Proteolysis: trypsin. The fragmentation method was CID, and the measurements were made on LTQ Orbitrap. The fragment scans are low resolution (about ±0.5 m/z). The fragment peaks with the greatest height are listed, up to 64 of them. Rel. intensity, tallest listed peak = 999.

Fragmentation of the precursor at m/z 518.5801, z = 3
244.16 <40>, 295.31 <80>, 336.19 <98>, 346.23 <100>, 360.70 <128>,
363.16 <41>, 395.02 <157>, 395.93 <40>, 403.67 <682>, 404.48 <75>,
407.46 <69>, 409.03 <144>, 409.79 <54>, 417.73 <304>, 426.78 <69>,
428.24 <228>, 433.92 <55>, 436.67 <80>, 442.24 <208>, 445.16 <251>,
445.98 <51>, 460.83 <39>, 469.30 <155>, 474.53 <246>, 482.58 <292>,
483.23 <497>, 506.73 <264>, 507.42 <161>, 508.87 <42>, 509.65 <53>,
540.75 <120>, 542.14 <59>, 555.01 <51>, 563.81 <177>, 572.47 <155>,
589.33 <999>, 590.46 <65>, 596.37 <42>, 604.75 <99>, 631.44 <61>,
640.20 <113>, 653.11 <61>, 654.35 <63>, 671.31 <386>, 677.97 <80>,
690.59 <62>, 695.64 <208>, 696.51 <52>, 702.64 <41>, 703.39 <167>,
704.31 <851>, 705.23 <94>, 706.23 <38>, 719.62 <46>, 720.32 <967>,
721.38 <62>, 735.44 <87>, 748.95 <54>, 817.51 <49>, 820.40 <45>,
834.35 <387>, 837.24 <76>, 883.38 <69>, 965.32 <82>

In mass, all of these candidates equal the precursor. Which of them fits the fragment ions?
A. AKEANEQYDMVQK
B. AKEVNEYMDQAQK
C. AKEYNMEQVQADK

Answer: B

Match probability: 99%
What each peak is: y5^2 295.31, b6^2 336.19, y3 346.23, y6^2 360.70, b7^2 417.73, b4 428.24, y7^2 442.24, b8^2 483.23, y8^2 506.73, b9^2 540.75, y9^2 563.81, y5 589.33, y5 13C 590.46, b11^2 640.20, b6 671.31, y11^2 677.97, b12^2 704.31, y6 720.32, y6 13C 721.38, b7 834.35, y7 883.38, b8 965.32